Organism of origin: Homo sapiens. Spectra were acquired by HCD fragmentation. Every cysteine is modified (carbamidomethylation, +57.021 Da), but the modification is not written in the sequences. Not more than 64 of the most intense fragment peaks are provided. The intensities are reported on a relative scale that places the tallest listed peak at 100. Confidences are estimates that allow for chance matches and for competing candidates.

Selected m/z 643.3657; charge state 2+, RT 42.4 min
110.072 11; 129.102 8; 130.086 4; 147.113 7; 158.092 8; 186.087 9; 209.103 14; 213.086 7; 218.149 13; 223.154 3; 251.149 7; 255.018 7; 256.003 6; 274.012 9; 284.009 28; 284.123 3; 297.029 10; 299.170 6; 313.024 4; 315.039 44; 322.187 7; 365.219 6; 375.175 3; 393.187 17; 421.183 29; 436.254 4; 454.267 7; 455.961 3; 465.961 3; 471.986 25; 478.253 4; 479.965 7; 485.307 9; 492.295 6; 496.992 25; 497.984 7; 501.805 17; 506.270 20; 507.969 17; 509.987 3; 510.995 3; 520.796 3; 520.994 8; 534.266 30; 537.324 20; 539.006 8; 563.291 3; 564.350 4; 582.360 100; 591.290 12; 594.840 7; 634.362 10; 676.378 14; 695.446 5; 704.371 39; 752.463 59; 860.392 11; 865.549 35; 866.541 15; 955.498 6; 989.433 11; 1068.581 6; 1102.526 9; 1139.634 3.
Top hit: PDAHLGLPPGLAK
Reliability: confident
Next best: none close
Formula: C59H96N16O16; Explained intensity: 63%; Taxon: Homo sapiens
Peak annotations:
147.113	y(1)
218.149	y(2)
485.307	y(5)
582.360	y(6)
695.446	y(7)
752.463	y(8)
865.549	y(9)
501.805	y(10)++
537.324	y(11)++
594.840	y(12)++
213.086	b(2)
284.123	b(3)
421.183	b(4)
534.266	b(5)
591.290	b(6)
704.371	b(7)
955.498	b(10)
478.253	b(10)++
1068.581	b(11)
129.102	y(1)-H2O
130.086	y(1)-NH3
393.187	a(4)
506.270	a(5)
563.291	a(6)
676.378	a(7)
634.362	precursor-H2O++
209.103	int(AH)
223.154	int(HL-CO)
251.149	int(HL)
322.187	int(AHL)
365.219	int(GLPP)
436.254	int(PPGLA)
110.072	immonium H